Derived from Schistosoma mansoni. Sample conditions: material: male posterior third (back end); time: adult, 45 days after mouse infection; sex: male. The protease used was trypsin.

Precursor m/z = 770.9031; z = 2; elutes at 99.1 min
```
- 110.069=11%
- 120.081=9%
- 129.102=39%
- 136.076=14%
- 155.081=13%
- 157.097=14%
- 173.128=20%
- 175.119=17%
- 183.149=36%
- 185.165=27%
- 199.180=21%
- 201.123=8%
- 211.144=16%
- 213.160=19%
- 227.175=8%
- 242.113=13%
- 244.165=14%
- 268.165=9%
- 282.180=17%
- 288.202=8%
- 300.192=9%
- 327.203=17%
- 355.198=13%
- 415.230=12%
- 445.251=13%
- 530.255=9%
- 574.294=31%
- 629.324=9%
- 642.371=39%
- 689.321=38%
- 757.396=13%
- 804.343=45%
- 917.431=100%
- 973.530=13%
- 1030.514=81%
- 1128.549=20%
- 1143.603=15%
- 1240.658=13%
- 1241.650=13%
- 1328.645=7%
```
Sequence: GVSGPIILDDEVNGR - 99%
Molecular formula: C65H109N19O24 | Monoisotopic mass: 1539.7893 Da | From protein: Major egg antigen (A0A5K4F2D7) | Position in protein: 258-272
Fragment ions: 129.102 [a2] | 155.081 [int(GP)] | 157.097 [b2] | 175.119 [y1] | 183.149 [int(PI-CO)] | 199.180 [int(II-CO)] | 211.144 [int(PI)] | 227.175 [int(II)] | 242.113 [int(SGP)] | 268.165 [int(GPI)] | 355.198 [int(SGPI)] | 445.251 [y4] | 574.294 [y5] | 689.321 [y6] | 804.343 [y7] | 917.431 [y8] | 1030.514 [y9] | 1143.603 [y10] | 1240.658 [y11]